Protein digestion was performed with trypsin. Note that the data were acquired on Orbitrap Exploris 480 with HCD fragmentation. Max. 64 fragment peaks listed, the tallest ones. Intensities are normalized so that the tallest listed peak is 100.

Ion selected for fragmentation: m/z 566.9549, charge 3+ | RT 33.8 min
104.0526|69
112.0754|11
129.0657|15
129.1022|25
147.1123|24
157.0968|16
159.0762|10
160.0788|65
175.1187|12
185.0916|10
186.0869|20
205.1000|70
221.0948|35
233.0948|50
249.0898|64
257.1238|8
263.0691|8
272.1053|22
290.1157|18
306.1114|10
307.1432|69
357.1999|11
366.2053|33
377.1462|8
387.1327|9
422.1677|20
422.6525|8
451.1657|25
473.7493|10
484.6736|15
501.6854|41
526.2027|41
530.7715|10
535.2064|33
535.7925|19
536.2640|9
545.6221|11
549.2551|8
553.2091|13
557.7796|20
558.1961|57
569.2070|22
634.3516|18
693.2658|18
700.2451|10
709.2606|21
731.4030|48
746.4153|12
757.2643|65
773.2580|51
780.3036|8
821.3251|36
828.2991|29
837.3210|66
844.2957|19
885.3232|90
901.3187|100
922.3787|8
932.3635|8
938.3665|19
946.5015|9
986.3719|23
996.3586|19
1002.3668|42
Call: M(+15.99)DYKKTNAPGTTVTR
Estimated probability: 90%
Matched intensity: 12%
Backbone bonds with an ion: 4 of 14
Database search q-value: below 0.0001
Explained peaks:
- imm(M), 104.0526
- y1, 175.1187
- b2, 263.0691
- y7-H2O++, 357.1999
- y7++, 366.2053
- precursor-CH4SO+++, 545.6221
- y6, 634.3516
- y7, 731.4030
Looks chimeric with: M(+15.99)TGAGMM(+15.99)DC(+57.02)K [z=2] - y1 147.1123, b2 249.0898, b3 306.1114, y2 307.1432, b4 377.1462, y3 422.1677, y4 569.2070, y5 700.2451, y6 757.2643, y7 828.2991, y8 885.3232, y9 986.3719